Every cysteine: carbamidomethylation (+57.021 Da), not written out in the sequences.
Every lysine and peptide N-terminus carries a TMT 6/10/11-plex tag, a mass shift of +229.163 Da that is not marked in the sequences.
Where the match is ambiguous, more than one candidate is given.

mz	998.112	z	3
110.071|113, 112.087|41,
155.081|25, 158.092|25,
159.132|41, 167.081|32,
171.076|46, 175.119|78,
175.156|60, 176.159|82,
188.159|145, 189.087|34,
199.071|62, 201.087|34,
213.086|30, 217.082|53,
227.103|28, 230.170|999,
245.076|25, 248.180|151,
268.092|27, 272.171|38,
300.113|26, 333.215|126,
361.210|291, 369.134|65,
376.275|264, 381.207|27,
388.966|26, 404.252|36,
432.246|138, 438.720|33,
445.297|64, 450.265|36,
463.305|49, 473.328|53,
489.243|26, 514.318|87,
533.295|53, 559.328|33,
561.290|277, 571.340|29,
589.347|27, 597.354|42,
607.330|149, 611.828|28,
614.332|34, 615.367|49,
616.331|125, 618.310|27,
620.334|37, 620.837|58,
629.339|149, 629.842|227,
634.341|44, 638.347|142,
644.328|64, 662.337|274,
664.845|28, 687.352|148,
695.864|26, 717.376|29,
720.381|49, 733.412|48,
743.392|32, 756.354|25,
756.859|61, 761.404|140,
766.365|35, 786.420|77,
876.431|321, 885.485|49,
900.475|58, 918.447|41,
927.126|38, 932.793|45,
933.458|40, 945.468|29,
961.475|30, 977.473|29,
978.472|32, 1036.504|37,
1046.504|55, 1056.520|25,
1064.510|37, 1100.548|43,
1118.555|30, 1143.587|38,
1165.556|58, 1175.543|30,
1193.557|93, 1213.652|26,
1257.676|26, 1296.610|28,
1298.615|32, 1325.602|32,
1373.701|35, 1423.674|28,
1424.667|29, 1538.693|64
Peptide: MAETVDTSEMVN[Deamidated]GAT[Phospho]EQRT[Phospho]SSK picked at isotope +1 [less likely, 30%] / MAETVDTSEMVNGATEQRT[Phospho]S[Phospho]SK picked at isotope +2 [less likely, 25%] / MAETVDTSEMVNGAT[Phospho]EQRTS[Phospho]SK picked at isotope +2 [less likely, 20%] / MAETVDTSEMVNGAT[Phospho]EQRT[Phospho]SSK picked at isotope +2 [less likely, 10%]
Source protein: Spectrin beta chain, non-erythrocytic 1 (SPTBN1, Q01082); Taxon: Homo sapiens; Observed mass: 2991.314 Da (M+1 peak)
Peak labels, taking the likeliest candidate: 112.087 -> imm(R-NH3); 230.170 -> intact tag; 333.215 -> a1; 361.210 -> b1; 376.275 -> y1; 404.252 -> a2; 432.246 -> b2; 445.297 -> y2-H2O; 463.305 -> y2; 533.295 -> a3; 561.290 -> b3; 634.341 -> a4; 644.328 -> b4-H2O; 662.337 -> b4; 733.412 -> a5; 743.392 -> b5-H2O; 761.404 -> b5; 876.431 -> b6; 977.473 -> b7; 978.472 -> b7 iso1; 1046.504 -> b8-H2O; 1064.510 -> b8; 1165.556 -> a9; 1175.543 -> b9-H2O; 1193.557 -> b9; 1423.674 -> b11; 1424.667 -> b11 iso1; 1538.693 -> b12

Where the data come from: The sample was taken from Homo sapiens. Sample details: strain: KKU-213; material: biliary tract cancer cells; extract: IMAC phosphopeptide enrichment. Peptides were produced with trypsin as the protease. Acquisition was done on Q Exactive.